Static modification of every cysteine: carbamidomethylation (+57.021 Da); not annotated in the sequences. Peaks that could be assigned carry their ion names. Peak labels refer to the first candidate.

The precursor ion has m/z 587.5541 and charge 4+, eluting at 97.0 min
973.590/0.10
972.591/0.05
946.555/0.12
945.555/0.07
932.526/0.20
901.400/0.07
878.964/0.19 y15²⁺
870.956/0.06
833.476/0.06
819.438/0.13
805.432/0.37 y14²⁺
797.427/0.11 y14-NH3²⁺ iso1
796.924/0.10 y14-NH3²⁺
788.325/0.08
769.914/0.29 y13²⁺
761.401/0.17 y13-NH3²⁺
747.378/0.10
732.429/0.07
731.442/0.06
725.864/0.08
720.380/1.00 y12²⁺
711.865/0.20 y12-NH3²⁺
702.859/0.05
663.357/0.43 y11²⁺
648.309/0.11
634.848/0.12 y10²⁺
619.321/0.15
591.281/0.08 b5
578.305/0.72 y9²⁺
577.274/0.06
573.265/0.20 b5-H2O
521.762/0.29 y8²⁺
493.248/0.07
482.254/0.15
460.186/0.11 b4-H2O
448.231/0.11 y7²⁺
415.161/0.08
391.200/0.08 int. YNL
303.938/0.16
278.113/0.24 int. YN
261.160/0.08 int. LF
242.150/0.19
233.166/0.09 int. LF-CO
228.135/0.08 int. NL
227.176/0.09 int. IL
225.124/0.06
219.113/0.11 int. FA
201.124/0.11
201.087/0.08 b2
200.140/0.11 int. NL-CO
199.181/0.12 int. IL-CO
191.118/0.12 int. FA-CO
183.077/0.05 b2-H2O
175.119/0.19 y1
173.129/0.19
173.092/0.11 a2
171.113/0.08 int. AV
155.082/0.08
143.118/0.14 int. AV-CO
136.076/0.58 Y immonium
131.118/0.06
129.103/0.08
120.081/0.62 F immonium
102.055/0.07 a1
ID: EAYNLFAVNGILFNHESPRR, near certain, 99%
Chemical formula: C106H159N31O30; Monoisotopic mass: 2346.1869 Da; Cleavages seen: 11 of 19; From protein: GDP-mannose 4,6 dehydratase (Gmds, Q8K0C9); Residues: 195-214; Species: Mus musculus; Residues whose order the peaks leave open: E1-A2, Y3-L5, N14-R19
Probable co-eluting peptide: DVHDSYALLVAESWR (3+, m/z 587.63): 577.274 is y4, 648.309 is y5, 747.378 is y6, 788.325 is b7, 901.400 is b8

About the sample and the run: Organism(s): Mus musculus. Experimental condition: genotype: wild type; health: healthy. The peptides come from proteins digested with trypsin. The mass spectrometer used was Q Exactive HF-X, with HCD as the fragmentation method.